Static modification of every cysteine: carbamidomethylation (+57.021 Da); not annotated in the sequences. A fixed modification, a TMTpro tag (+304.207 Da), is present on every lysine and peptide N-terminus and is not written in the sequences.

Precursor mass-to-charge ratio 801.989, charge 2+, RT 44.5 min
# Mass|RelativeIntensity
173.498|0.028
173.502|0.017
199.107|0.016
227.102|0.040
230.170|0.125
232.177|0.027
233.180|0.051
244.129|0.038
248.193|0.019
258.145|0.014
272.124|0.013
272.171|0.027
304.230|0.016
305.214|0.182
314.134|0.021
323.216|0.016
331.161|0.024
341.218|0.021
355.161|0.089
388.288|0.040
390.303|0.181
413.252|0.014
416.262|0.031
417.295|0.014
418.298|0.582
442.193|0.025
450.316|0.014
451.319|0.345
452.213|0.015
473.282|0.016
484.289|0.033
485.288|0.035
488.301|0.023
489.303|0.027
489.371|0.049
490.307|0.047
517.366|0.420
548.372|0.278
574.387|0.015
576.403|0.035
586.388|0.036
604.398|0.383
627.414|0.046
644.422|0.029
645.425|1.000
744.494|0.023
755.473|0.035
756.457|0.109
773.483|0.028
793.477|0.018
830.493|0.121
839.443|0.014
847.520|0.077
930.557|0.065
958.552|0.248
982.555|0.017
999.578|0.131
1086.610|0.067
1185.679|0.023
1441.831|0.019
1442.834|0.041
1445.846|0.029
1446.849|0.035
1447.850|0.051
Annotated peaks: y1 +K 451.319 | y2 +P 548.372 | y3 +P 645.425 | y4 +Q 773.483 | y6 +PE 999.578 | y7 +S 1086.610 | y8 +V 1185.679 | b1 +L 418.298 | b2 +V 517.366 | b3 +S 604.398 | b5 +PE 830.493 | b6 +Q 958.552 | y3-H2O 627.414 | y4-H2O 755.473 | y4-NH3 756.457 | y6-NH3 982.555 | b3-H2O 586.388 | a1 390.303 | a2 489.371 | a3 576.403 | a6 930.557 | prec-NH3++ 793.477 | internal-PE-CO 199.107 | internal-PE 227.102 | internal-SPE 314.134 | internal-PEQ 355.161 | internal-SPEQ 442.193 | internal-PEQP 452.213 | tag ion 305.214
Suggested sequence: LVSPEQPPK 0.99
Theoretical neutral mass: 1601.9638 Da; Explained intensity: 81%; Observed mass: 1601.963 Da

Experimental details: Taxonomy: Rattus norvegicus. The sample: material: whole brain. Digestion of the proteins employed trypsin. The instrument was Orbitrap Fusion, and the fragmentation method was HCD.